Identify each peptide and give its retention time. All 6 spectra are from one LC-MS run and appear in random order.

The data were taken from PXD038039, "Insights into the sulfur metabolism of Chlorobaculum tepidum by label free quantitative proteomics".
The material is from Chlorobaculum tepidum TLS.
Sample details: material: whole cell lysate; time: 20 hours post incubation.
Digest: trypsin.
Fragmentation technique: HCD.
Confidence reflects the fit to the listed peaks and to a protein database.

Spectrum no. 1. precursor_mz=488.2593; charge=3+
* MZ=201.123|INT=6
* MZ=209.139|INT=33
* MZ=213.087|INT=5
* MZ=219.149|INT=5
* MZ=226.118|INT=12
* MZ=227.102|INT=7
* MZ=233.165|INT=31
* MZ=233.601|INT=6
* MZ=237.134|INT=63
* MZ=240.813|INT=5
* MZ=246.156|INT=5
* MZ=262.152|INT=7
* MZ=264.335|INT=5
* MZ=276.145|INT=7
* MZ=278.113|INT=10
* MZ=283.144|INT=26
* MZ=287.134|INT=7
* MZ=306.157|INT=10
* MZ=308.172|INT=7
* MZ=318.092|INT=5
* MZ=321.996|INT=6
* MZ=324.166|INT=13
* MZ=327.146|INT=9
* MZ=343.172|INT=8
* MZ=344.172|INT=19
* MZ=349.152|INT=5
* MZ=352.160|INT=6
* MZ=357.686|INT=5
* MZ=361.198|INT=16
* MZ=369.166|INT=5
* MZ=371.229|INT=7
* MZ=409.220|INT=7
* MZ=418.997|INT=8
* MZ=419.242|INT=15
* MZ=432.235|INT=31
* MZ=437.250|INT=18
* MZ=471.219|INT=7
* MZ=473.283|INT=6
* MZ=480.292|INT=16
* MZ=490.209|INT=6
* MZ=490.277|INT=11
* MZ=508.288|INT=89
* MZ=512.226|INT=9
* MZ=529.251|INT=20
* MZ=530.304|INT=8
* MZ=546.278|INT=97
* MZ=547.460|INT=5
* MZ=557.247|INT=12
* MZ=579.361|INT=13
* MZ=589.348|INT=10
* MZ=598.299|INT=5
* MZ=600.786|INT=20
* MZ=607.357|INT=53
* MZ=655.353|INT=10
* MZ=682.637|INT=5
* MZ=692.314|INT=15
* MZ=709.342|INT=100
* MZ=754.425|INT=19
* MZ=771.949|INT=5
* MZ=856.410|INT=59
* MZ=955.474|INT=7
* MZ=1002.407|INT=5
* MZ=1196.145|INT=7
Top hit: HVSIAVFYNAWR (confidence 0.99)
Ion assignments:
* MZ=201.123|INT=6 internal SI
* MZ=209.139|INT=33 a2
* MZ=213.087|INT=5 ?
* MZ=219.149|INT=5 ?
* MZ=226.118|INT=12 ?
* MZ=227.102|INT=7 ?
* MZ=233.165|INT=31 ?
* MZ=233.601|INT=6 ?
* MZ=237.134|INT=63 b2
* MZ=240.813|INT=5 ?
* MZ=246.156|INT=5 ?
* MZ=262.152|INT=7 ?
* MZ=264.335|INT=5 ?
* MZ=276.145|INT=7 ?
* MZ=278.113|INT=10 internal YN
* MZ=283.144|INT=26 ?
* MZ=287.134|INT=7 ?
* MZ=306.157|INT=10 b3-H2O
* MZ=308.172|INT=7 ?
* MZ=318.092|INT=5 ?
* MZ=321.996|INT=6 ?
* MZ=324.166|INT=13 b3
* MZ=327.146|INT=9 ?
* MZ=343.172|INT=8 ?
* MZ=344.172|INT=19 y2-NH3
* MZ=349.152|INT=5 internal YNA
* MZ=352.160|INT=6 ?
* MZ=357.686|INT=5 ?
* MZ=361.198|INT=16 y2
* MZ=369.166|INT=5 ?
* MZ=371.229|INT=7 internal VSIA
* MZ=409.220|INT=7 ?
* MZ=418.997|INT=8 ?
* MZ=419.242|INT=15 b4-H2O
* MZ=432.235|INT=31 y3
* MZ=437.250|INT=18 b4
* MZ=471.219|INT=7 ?
* MZ=473.283|INT=6 ?
* MZ=480.292|INT=16 a5
* MZ=490.209|INT=6 ?
* MZ=490.277|INT=11 b5-H2O
* MZ=508.288|INT=89 b5
* MZ=512.226|INT=9 ?
* MZ=529.251|INT=20 y4-NH3
* MZ=530.304|INT=8 ?
* MZ=546.278|INT=97 y4
* MZ=547.460|INT=5 ?
* MZ=557.247|INT=12 ?
* MZ=579.361|INT=13 a6
* MZ=589.348|INT=10 b6-H2O
* MZ=598.299|INT=5 ?
* MZ=600.786|INT=20 ?
* MZ=607.357|INT=53 b6
* MZ=655.353|INT=10 ?
* MZ=682.637|INT=5 ?
* MZ=692.314|INT=15 y5-NH3
* MZ=709.342|INT=100 y5
* MZ=754.425|INT=19 b7
* MZ=771.949|INT=5 ?
* MZ=856.410|INT=59 y6
* MZ=955.474|INT=7 y7
* MZ=1002.407|INT=5 ?
* MZ=1196.145|INT=7 ?
Recorded at 153.8 min

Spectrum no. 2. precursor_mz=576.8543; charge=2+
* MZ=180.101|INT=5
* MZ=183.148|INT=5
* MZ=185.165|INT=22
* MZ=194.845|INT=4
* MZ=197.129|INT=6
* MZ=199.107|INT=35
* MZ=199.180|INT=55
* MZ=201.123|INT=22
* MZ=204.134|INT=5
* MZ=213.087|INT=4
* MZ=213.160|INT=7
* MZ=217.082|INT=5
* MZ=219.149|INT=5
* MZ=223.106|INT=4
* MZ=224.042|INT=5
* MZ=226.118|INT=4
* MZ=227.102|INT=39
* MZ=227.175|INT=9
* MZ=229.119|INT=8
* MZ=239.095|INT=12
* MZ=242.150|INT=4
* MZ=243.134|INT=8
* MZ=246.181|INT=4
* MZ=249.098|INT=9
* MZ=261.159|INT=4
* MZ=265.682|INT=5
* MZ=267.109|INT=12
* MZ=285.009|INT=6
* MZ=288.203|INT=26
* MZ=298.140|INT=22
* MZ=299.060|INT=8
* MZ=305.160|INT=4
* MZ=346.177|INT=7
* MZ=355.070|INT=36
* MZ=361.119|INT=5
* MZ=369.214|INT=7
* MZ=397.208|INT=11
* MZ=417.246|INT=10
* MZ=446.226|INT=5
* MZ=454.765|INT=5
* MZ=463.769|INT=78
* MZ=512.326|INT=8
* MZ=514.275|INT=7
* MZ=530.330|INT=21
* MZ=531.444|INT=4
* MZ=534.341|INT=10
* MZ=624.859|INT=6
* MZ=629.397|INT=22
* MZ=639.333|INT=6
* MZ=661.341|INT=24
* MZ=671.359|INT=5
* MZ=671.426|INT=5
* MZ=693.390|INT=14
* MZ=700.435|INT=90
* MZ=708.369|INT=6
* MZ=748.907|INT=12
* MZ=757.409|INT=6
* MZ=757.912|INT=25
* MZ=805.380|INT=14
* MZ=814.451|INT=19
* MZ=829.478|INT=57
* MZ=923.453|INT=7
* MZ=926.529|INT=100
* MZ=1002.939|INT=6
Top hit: LIPEAVLEIR (confidence 0.99)
Ion assignments:
* MZ=180.101|INT=5 ?
* MZ=183.148|INT=5 ?
* MZ=185.165|INT=22 internal VL-CO
* MZ=194.845|INT=4 ?
* MZ=197.129|INT=6 ?
* MZ=199.107|INT=35 internal PE-CO
* MZ=199.180|INT=55 a2
* MZ=201.123|INT=22 ?
* MZ=204.134|INT=5 ?
* MZ=213.087|INT=4 ?
* MZ=213.160|INT=7 internal VL
* MZ=217.082|INT=5 ?
* MZ=219.149|INT=5 ?
* MZ=223.106|INT=4 ?
* MZ=224.042|INT=5 ?
* MZ=226.118|INT=4 ?
* MZ=227.102|INT=39 internal PE
* MZ=227.175|INT=9 b2
* MZ=229.119|INT=8 ?
* MZ=239.095|INT=12 ?
* MZ=242.150|INT=4 ?
* MZ=243.134|INT=8 internal LE
* MZ=246.181|INT=4 ?
* MZ=249.098|INT=9 ?
* MZ=261.159|INT=4 ?
* MZ=265.682|INT=5 ?
* MZ=267.109|INT=12 ?
* MZ=285.009|INT=6 ?
* MZ=288.203|INT=26 y2
* MZ=298.140|INT=22 internal PEA
* MZ=299.060|INT=8 ?
* MZ=305.160|INT=4 ?
* MZ=346.177|INT=7 ?
* MZ=355.070|INT=36 ?
* MZ=361.119|INT=5 ?
* MZ=369.214|INT=7 ?
* MZ=397.208|INT=11 internal PEAV
* MZ=417.246|INT=10 y3
* MZ=446.226|INT=5 ?
* MZ=454.765|INT=5 y8-H2O(2+)
* MZ=463.769|INT=78 y8(2+)
* MZ=512.326|INT=8 ?
* MZ=514.275|INT=7 ?
* MZ=530.330|INT=21 y4
* MZ=531.444|INT=4 ?
* MZ=534.341|INT=10 ?
* MZ=624.859|INT=6 ?
* MZ=629.397|INT=22 y5
* MZ=639.333|INT=6 internal PEAVLE
* MZ=661.341|INT=24 ?
* MZ=671.359|INT=5 ?
* MZ=671.426|INT=5 ?
* MZ=693.390|INT=14 ?
* MZ=700.435|INT=90 y6
* MZ=708.369|INT=6 ?
* MZ=748.907|INT=12 ?
* MZ=757.409|INT=6 ?
* MZ=757.912|INT=25 ?
* MZ=805.380|INT=14 ?
* MZ=814.451|INT=19 ?
* MZ=829.478|INT=57 y7
* MZ=923.453|INT=7 ?
* MZ=926.529|INT=100 y8
* MZ=1002.939|INT=6 ?
Recorded at 136.8 min

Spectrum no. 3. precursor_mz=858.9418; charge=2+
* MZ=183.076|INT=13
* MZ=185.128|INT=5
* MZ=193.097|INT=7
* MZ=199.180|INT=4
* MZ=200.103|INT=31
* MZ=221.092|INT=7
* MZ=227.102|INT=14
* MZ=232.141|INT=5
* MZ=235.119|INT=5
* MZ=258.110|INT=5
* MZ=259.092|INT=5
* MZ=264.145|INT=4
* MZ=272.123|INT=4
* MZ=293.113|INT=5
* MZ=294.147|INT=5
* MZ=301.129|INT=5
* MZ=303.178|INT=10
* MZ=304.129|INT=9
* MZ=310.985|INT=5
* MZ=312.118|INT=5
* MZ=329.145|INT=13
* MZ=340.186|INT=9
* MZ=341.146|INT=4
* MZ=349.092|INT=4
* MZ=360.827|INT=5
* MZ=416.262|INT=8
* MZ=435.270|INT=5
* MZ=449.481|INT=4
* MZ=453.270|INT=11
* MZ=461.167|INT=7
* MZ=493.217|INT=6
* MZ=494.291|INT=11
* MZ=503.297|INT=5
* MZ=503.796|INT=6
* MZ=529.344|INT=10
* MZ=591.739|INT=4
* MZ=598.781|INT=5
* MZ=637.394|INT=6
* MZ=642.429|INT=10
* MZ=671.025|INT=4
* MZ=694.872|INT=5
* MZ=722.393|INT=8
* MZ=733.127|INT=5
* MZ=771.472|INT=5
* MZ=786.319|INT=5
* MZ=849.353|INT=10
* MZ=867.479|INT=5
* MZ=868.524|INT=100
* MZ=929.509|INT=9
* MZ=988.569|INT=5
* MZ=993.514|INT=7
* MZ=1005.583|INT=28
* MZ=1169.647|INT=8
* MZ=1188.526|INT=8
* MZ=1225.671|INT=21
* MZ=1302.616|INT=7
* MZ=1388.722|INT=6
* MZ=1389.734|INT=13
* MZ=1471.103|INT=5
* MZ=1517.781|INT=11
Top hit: AQEYGYHPEIILAGR (confidence 0.99)
Ion assignments:
* MZ=183.076|INT=13 b2-NH3
* MZ=185.128|INT=5 internal LA
* MZ=193.097|INT=7 internal YG-CO
* MZ=199.180|INT=4 ?
* MZ=200.103|INT=31 b2
* MZ=221.092|INT=7 internal YG
* MZ=227.102|INT=14 internal PE
* MZ=232.141|INT=5 y2
* MZ=235.119|INT=5 internal HP
* MZ=258.110|INT=5 internal QE
* MZ=259.092|INT=5 ?
* MZ=264.145|INT=4 ?
* MZ=272.123|INT=4 ?
* MZ=293.113|INT=5 internal EY
* MZ=294.147|INT=5 ?
* MZ=301.129|INT=5 internal YH
* MZ=303.178|INT=10 y3
* MZ=304.129|INT=9 ?
* MZ=310.985|INT=5 ?
* MZ=312.118|INT=5 b3-NH3
* MZ=329.145|INT=13 b3
* MZ=340.186|INT=9 internal PEI
* MZ=341.146|INT=4 ?
* MZ=349.092|INT=4 ?
* MZ=360.827|INT=5 ?
* MZ=416.262|INT=8 y4
* MZ=435.270|INT=5 ?
* MZ=449.481|INT=4 ?
* MZ=453.270|INT=11 internal PEII
* MZ=461.167|INT=7 ?
* MZ=493.217|INT=6 ?
* MZ=494.291|INT=11 y9-H2O(2+)
* MZ=503.297|INT=5 y9(2+)
* MZ=503.796|INT=6 y9(2+)+i
* MZ=529.344|INT=10 y5
* MZ=591.739|INT=4 ?
* MZ=598.781|INT=5 ?
* MZ=637.394|INT=6 internal PEIILA
* MZ=642.429|INT=10 y6
* MZ=671.025|INT=4 ?
* MZ=694.872|INT=5 y12(2+)
* MZ=722.393|INT=8 ?
* MZ=733.127|INT=5 ?
* MZ=771.472|INT=5 y7
* MZ=786.319|INT=5 ?
* MZ=849.353|INT=10 b7
* MZ=867.479|INT=5 ?
* MZ=868.524|INT=100 y8
* MZ=929.509|INT=9 ?
* MZ=988.569|INT=5 ?
* MZ=993.514|INT=7 ?
* MZ=1005.583|INT=28 y9
* MZ=1169.647|INT=8 ?
* MZ=1188.526|INT=8 b10
* MZ=1225.671|INT=21 y11
* MZ=1302.616|INT=7 ?
* MZ=1388.722|INT=6 y12
* MZ=1389.734|INT=13 ?
* MZ=1471.103|INT=5 ?
* MZ=1517.781|INT=11 y13
Recorded at 105.9 min

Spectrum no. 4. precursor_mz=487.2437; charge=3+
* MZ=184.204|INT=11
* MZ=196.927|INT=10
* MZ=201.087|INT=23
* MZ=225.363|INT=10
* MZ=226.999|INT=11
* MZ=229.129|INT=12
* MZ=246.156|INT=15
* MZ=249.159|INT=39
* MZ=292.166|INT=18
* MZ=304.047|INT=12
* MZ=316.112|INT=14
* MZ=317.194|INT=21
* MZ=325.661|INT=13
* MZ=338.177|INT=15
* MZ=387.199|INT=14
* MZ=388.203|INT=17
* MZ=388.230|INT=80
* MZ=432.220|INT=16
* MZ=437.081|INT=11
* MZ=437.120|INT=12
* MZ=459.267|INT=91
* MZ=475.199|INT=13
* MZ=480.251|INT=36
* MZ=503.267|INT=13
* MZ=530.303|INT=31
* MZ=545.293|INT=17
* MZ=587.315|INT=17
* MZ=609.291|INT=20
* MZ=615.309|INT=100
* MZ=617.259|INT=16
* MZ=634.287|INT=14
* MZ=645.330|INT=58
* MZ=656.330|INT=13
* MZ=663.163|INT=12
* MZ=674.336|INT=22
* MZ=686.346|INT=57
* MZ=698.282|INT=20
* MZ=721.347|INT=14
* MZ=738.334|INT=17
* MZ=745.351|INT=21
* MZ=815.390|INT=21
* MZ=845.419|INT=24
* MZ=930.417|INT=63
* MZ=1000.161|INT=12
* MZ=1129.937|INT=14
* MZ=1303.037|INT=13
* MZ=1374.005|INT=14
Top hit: RETVEAEDAAAAAR (confidence 0.99)
Ion assignments:
* MZ=184.204|INT=11 ?
* MZ=196.927|INT=10 ?
* MZ=201.087|INT=23 internal EA
* MZ=225.363|INT=10 ?
* MZ=226.999|INT=11 ?
* MZ=229.129|INT=12 y2-NH3
* MZ=246.156|INT=15 y2
* MZ=249.159|INT=39 ?
* MZ=292.166|INT=18 ?
* MZ=304.047|INT=12 ?
* MZ=316.112|INT=14 internal AED
* MZ=317.194|INT=21 y3
* MZ=325.661|INT=13 ?
* MZ=338.177|INT=15 ?
* MZ=387.199|INT=14 b3
* MZ=388.203|INT=17 ?
* MZ=388.230|INT=80 y4
* MZ=432.220|INT=16 ?
* MZ=437.081|INT=11 ?
* MZ=437.120|INT=12 ?
* MZ=459.267|INT=91 y5
* MZ=475.199|INT=13 ?
* MZ=480.251|INT=36 ?
* MZ=503.267|INT=13 ?
* MZ=530.303|INT=31 y6
* MZ=545.293|INT=17 ?
* MZ=587.315|INT=17 a5
* MZ=609.291|INT=20 ?
* MZ=615.309|INT=100 b5
* MZ=617.259|INT=16 ?
* MZ=634.287|INT=14 ?
* MZ=645.330|INT=58 y7
* MZ=656.330|INT=13 ?
* MZ=663.163|INT=12 ?
* MZ=674.336|INT=22 ?
* MZ=686.346|INT=57 b6
* MZ=698.282|INT=20 ?
* MZ=721.347|INT=14 ?
* MZ=738.334|INT=17 ?
* MZ=745.351|INT=21 ?
* MZ=815.390|INT=21 b7
* MZ=845.419|INT=24 y9
* MZ=930.417|INT=63 b8
* MZ=1000.161|INT=12 ?
* MZ=1129.937|INT=14 ?
* MZ=1303.037|INT=13 ?
* MZ=1374.005|INT=14 ?
Likely interfering peptide: YKVGDSAEESM[Oxidation]VK/3 at m/z 486.90, with b2 292.17, y4 480.25, y5 609.29, b7 721.35, y6 738.33
Recorded at 49.8 min

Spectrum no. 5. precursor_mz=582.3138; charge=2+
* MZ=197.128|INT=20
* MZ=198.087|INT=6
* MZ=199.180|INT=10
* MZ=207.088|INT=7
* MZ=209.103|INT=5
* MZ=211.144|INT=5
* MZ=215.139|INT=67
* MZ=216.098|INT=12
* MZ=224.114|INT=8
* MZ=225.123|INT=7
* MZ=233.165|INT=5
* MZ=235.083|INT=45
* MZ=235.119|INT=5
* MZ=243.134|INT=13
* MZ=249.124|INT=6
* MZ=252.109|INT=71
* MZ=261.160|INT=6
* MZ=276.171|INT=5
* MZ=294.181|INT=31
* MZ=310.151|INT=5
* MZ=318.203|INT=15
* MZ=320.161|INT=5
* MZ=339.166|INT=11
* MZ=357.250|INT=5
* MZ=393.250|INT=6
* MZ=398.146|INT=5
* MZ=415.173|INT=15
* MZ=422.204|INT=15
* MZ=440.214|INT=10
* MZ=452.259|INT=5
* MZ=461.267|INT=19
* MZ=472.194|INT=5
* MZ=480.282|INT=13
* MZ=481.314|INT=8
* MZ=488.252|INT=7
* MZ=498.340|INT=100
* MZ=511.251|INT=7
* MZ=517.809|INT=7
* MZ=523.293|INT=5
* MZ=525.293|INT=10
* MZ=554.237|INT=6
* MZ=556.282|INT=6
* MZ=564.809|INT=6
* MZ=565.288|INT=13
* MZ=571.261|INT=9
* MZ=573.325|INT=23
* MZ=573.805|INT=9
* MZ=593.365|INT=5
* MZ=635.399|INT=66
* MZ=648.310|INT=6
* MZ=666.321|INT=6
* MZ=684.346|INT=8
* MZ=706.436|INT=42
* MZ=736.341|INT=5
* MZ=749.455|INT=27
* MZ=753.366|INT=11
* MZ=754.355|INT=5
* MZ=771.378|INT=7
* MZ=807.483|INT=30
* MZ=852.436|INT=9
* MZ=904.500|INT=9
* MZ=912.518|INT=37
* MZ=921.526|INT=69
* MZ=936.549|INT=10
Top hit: NHYGVISVFK (confidence 0.99)
Ion assignments:
* MZ=197.128|INT=20 ?
* MZ=198.087|INT=6 ?
* MZ=199.180|INT=10 ?
* MZ=207.088|INT=7 ?
* MZ=209.103|INT=5 ?
* MZ=211.144|INT=5 ?
* MZ=215.139|INT=67 ?
* MZ=216.098|INT=12 ?
* MZ=224.114|INT=8 a2
* MZ=225.123|INT=7 ?
* MZ=233.165|INT=5 ?
* MZ=235.083|INT=45 b2-NH3
* MZ=235.119|INT=5 ?
* MZ=243.134|INT=13 ?
* MZ=249.124|INT=6 ?
* MZ=252.109|INT=71 b2
* MZ=261.160|INT=6 ?
* MZ=276.171|INT=5 y2-H2O
* MZ=294.181|INT=31 y2
* MZ=310.151|INT=5 ?
* MZ=318.203|INT=15 ?
* MZ=320.161|INT=5 internal YGV
* MZ=339.166|INT=11 ?
* MZ=357.250|INT=5 ?
* MZ=393.250|INT=6 y3
* MZ=398.146|INT=5 b3-NH3
* MZ=415.173|INT=15 b3
* MZ=422.204|INT=15 ?
* MZ=440.214|INT=10 ?
* MZ=452.259|INT=5 ?
* MZ=461.267|INT=19 ?
* MZ=472.194|INT=5 b4
* MZ=480.282|INT=13 y4
* MZ=481.314|INT=8 ?
* MZ=488.252|INT=7 ?
* MZ=498.340|INT=100 ?
* MZ=511.251|INT=7 ?
* MZ=517.809|INT=7 ?
* MZ=523.293|INT=5 ?
* MZ=525.293|INT=10 y9(2+)
* MZ=554.237|INT=6 b5-NH3
* MZ=556.282|INT=6 ?
* MZ=564.809|INT=6 ?
* MZ=565.288|INT=13 ?
* MZ=571.261|INT=9 b5
* MZ=573.325|INT=23 ?
* MZ=573.805|INT=9 precursor-NH3(2+)
* MZ=593.365|INT=5 y5
* MZ=635.399|INT=66 ?
* MZ=648.310|INT=6 ?
* MZ=666.321|INT=6 ?
* MZ=684.346|INT=8 b6
* MZ=706.436|INT=42 ?
* MZ=736.341|INT=5 ?
* MZ=749.455|INT=27 y7
* MZ=753.366|INT=11 b7-H2O
* MZ=754.355|INT=5 b7-NH3
* MZ=771.378|INT=7 b7
* MZ=807.483|INT=30 ?
* MZ=852.436|INT=9 b8-H2O
* MZ=904.500|INT=9 ?
* MZ=912.518|INT=37 y8
* MZ=921.526|INT=69 ?
* MZ=936.549|INT=10 ?
Recorded at 111.6 min

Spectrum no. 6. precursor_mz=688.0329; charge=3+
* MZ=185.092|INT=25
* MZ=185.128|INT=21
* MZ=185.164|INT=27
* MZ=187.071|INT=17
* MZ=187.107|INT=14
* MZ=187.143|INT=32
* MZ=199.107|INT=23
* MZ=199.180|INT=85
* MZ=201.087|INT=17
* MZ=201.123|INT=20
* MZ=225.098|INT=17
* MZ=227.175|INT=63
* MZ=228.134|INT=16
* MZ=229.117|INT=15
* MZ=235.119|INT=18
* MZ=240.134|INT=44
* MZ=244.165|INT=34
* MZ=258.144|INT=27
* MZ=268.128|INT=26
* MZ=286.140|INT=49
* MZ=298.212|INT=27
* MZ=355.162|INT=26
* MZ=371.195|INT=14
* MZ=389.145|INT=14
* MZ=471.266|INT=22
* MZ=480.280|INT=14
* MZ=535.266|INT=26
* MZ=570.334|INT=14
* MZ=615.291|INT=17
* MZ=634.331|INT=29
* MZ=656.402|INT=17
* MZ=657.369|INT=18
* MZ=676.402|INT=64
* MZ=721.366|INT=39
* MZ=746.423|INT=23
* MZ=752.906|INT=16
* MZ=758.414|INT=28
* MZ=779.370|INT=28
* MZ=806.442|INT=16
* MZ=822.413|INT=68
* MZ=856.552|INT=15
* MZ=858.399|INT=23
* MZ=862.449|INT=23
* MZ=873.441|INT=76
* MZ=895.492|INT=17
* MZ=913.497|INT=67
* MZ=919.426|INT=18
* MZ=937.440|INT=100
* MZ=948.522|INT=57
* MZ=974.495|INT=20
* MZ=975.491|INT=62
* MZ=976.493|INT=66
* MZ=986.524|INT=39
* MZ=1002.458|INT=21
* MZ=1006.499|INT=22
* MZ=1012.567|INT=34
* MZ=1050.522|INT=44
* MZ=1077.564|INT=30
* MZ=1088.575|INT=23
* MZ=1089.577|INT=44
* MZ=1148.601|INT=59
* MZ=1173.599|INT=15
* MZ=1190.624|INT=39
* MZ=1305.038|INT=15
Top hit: EKTALLAGEVIDTSVM[Oxidation]NVR (confidence 0.99)
Ion assignments:
* MZ=185.092|INT=25 ?
* MZ=185.128|INT=21 ?
* MZ=185.164|INT=27 ?
* MZ=187.071|INT=17 ?
* MZ=187.107|INT=14 ?
* MZ=187.143|INT=32 ?
* MZ=199.107|INT=23 ?
* MZ=199.180|INT=85 ?
* MZ=201.087|INT=17 ?
* MZ=201.123|INT=20 ?
* MZ=225.098|INT=17 ?
* MZ=227.175|INT=63 ?
* MZ=228.134|INT=16 ?
* MZ=229.117|INT=15 ?
* MZ=235.119|INT=18 ?
* MZ=240.134|INT=44 b2-H2O
* MZ=244.165|INT=34 ?
* MZ=258.144|INT=27 b2
* MZ=268.128|INT=26 internal GEV-H2O
* MZ=286.140|INT=49 internal GEV
* MZ=298.212|INT=27 internal ALL
* MZ=355.162|INT=26 ?
* MZ=371.195|INT=14 internal LAGE
* MZ=389.145|INT=14 ?
* MZ=471.266|INT=22 y4-CH4SO
* MZ=480.280|INT=14 ?
* MZ=535.266|INT=26 y4
* MZ=570.334|INT=14 y5-CH4SO
* MZ=615.291|INT=17 ?
* MZ=634.331|INT=29 y5
* MZ=656.402|INT=17 b6
* MZ=657.369|INT=18 y6-CH4SO
* MZ=676.402|INT=64 ?
* MZ=721.366|INT=39 y6
* MZ=746.423|INT=23 ?
* MZ=752.906|INT=16 ?
* MZ=758.414|INT=28 y7-CH4SO
* MZ=779.370|INT=28 ?
* MZ=806.442|INT=16 ?
* MZ=822.413|INT=68 y7
* MZ=856.552|INT=15 ?
* MZ=858.399|INT=23 ?
* MZ=862.449|INT=23 ?
* MZ=873.441|INT=76 y8-CH4SO
* MZ=895.492|INT=17 b9-H2O
* MZ=913.497|INT=67 b9
* MZ=919.426|INT=18 y8-H2O
* MZ=937.440|INT=100 y8
* MZ=948.522|INT=57 ?
* MZ=974.495|INT=20 ?
* MZ=975.491|INT=62 ?
* MZ=976.493|INT=66 ?
* MZ=986.524|INT=39 y9-CH4SO
* MZ=1002.458|INT=21 ?
* MZ=1006.499|INT=22 ?
* MZ=1012.567|INT=34 b10
* MZ=1050.522|INT=44 y9
* MZ=1077.564|INT=30 ?
* MZ=1088.575|INT=23 ?
* MZ=1089.577|INT=44 ?
* MZ=1148.601|INT=59 ?
* MZ=1173.599|INT=15 ?
* MZ=1190.624|INT=39 ?
* MZ=1305.038|INT=15 ?
Recorded at 130.9 min